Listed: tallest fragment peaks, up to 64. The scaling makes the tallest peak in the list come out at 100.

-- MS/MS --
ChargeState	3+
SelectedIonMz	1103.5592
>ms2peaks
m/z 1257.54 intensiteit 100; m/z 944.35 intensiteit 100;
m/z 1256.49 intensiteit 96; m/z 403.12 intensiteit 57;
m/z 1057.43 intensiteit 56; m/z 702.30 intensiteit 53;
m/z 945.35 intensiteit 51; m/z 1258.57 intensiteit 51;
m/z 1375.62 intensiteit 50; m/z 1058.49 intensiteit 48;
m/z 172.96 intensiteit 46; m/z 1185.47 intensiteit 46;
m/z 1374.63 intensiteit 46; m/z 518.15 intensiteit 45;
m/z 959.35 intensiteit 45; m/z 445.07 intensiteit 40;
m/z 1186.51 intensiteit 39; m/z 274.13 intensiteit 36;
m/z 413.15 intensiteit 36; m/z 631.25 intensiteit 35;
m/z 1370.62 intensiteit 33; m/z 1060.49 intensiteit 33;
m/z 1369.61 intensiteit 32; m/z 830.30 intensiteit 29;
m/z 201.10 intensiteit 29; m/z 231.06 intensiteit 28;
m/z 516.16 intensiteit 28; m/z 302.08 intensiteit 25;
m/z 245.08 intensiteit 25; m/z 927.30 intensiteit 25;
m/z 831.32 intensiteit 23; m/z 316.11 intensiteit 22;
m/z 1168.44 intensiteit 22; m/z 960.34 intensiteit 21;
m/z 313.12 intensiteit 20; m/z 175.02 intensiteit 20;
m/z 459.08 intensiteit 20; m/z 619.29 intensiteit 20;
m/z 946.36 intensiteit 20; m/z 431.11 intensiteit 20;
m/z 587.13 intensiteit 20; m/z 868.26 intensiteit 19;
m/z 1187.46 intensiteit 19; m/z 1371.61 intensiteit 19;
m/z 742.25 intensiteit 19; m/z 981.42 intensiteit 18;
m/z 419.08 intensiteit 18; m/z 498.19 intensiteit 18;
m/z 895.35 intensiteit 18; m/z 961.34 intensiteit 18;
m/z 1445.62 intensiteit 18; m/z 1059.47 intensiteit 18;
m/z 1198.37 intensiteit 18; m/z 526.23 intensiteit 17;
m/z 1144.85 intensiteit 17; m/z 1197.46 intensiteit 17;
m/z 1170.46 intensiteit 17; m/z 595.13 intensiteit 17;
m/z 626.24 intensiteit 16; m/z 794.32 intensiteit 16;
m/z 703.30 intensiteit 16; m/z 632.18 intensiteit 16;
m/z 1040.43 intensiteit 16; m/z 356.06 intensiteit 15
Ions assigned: 944.35 is y8; 1256.49 is y11; 403.12 is y3; 1057.43 is y9; 702.30 is y6; 945.35 is y8 isotope; 172.96 is a2; 1185.47 is y10; 518.15 is y4; 1186.51 is y10 isotope; 274.13 is y2; 631.25 is y5; 1370.62 is y12 isotope; 1369.61 is y12; 830.30 is y7; 201.10 is b2; 516.16 is a5; 302.08 is b3; 927.30 is y8-NH3; 316.11 is y5(2+); 1168.44 is y10-NH3; 175.02 is y1; 431.11 is b4; 526.23 is b5-H2O; 703.30 is y6 isotope; 632.18 is y5 isotope; 1040.43 is y9-NH3
Leading candidate: SITELDSTEVAHQSLEAQIAQLNQAIDEVR
Conf.: very high, 99%
Competing matches: none in contention
Modified residues: none; Monoisotopic mass: 3307.6532 Da; Intensity explained: 51%; Taxon: Trichodesmium erythraeum; Neutral mass: 3307.656 Da; Residues the ladder does not order: S1-I2, L5-Q18

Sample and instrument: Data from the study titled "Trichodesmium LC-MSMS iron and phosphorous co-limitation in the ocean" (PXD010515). Organism: Trichodesmium erythraeum IMS101. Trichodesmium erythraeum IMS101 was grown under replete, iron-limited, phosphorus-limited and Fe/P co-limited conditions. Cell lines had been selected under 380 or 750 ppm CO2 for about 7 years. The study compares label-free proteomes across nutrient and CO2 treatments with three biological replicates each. Recorded for this sample: strain: IMS101. Proteolysis: trypsin. Recorded on Orbitrap Fusion. Fragments were measured at unit resolution, so match them within 0.5 m/z.